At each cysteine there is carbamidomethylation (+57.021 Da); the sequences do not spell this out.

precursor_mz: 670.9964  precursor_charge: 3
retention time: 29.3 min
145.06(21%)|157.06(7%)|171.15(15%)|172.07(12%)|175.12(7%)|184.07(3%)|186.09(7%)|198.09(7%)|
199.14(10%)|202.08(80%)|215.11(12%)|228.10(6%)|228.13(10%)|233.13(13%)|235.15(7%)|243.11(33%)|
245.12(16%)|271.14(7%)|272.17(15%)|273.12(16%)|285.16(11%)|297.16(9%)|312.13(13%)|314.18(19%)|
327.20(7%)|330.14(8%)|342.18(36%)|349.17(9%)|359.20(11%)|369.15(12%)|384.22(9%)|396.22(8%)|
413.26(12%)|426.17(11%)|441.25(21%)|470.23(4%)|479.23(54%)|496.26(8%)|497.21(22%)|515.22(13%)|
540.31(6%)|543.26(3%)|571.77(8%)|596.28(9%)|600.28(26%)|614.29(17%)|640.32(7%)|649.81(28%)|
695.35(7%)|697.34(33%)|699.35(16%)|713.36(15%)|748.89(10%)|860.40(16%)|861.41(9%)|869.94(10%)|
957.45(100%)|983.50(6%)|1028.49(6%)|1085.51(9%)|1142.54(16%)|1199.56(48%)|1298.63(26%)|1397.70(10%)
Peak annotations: 957.45 is y9; 202.08 is b3; 479.23 is y9²⁺; 1199.56 is y13; 342.18 is y3-NH3; 697.34 is y7; 243.11 is int GGAG; 649.81 is y14²⁺; 600.28 is y13²⁺; 1298.63 is y14; 497.21 is b8-H2O; 145.06 is b2; 614.29 is b9; 699.35 is y15²⁺; 273.12 is b4; 1142.54 is y12; 860.40 is y8; 245.12 is a4; 713.36 is b10; 272.17 is y2; 171.15 is int VV-CO; 515.22 is b8; 312.13 is b5-H2O; 369.15 is b6-H2O; 172.07 is int GGG; 359.20 is y3; 426.17 is b7-H2O; 285.16 is int GGAV; 199.14 is int VV; 869.94 is y20²⁺; 228.13 is int GAV; 1397.70 is y15; 748.89 is y16²⁺; 596.28 is b9-H2O; 1085.51 is y11; 349.17 is y7²⁺; 496.26 is y4; 330.14 is b5; 571.77 is y12²⁺; 695.35 is b10-H2O; 186.09 is int GGA; 175.12 is y1; 640.32 is y6; 327.20 is int GAVV; 271.14 is int VGGG; 983.50 is b14; 1028.49 is y10; 543.26 is y11²⁺; 184.07 is b3-H2O
Likeliest peptide: SGGAGGGAVVVGGGAPYGGSHSPR (confidence 0.99)
Formula: C84H131N29O29; Calculated monoisotopic mass: 2009.9667 Da; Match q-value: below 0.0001; Organism: Paracoccus denitrificans; Observed mass: 2009.967 Da

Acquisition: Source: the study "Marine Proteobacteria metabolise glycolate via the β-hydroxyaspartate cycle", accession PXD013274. The sample was sourced from Paracoccus denitrificans PD1222. The sample: strain: PD1222; material: cells; time: mid-exponential phase; extract: SDS lysate, tryptic peptides (SP3). The protease here was trypsin. MS/MS acquired on Q Exactive.